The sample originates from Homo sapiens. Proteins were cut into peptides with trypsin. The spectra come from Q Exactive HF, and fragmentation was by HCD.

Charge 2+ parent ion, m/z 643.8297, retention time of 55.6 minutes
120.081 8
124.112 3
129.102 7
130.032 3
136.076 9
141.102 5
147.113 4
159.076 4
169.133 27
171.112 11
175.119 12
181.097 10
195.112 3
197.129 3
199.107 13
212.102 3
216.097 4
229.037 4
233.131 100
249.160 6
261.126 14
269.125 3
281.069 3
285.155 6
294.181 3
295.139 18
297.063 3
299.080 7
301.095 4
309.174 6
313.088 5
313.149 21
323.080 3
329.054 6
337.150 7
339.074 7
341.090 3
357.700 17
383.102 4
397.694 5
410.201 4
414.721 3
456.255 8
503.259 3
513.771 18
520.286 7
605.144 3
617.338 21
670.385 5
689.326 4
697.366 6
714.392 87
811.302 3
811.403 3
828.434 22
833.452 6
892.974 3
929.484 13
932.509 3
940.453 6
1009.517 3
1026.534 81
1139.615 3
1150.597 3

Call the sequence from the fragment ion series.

The precursor sits at m/z 643.8297 with charge 2+, so the neutral mass is 1285.645 Da.

y series from the C-terminal end, starting value H2O + H+ (19.018):
y1 175.119: +156.101 = R
y? 520.286: +345.167 = a gap, left open
y? 617.338: +97.052 = P
y? 714.392: +97.054 = P
y? 828.434: +114.042 = N
y? 929.484: +101.050 = T
y? 1026.534: +97.050 = P
y? 1139.615: +113.081 = L/I
Subtracting the last y ion from MH+: 147.04 = M(+15.99)

Partial sequence: M[+15.9949]LPTNPP<345.167>R. L is written for L/I.

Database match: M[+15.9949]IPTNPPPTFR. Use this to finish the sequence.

PTF weighs 345.169, for the gap of 345.167.
Total: 1285.649 Da calculated, 1285.645 Da from the precursor.

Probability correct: 99%
Fragment ions: a2 = 233.131; y6 = 714.392; y9 = 1026.534; y7 = 828.434; int. PTN = 313.149; y5 = 617.338; int. PTN-H2O = 295.139; y9²⁺ = 513.771; y6²⁺ = 357.700; b2 = 261.126; int. PT = 199.107; y8 = 929.484; y1 = 175.119; int. PT-CO = 171.112; int. PT-H2O = 181.097; immonium F = 120.081; y4 = 520.286; y6-NH3 = 697.366; y5²⁺ = 309.174; int. TN = 216.097; int. PTNP = 410.201; int. NP = 212.102; y4-NH3 = 503.259; y9-NH3 = 1009.517; y7-NH3 = 811.403; y10 = 1139.615; y7²⁺ = 414.721; b2-CH4SO = 197.129; int. PP = 195.112; b3-CH4SO = 294.181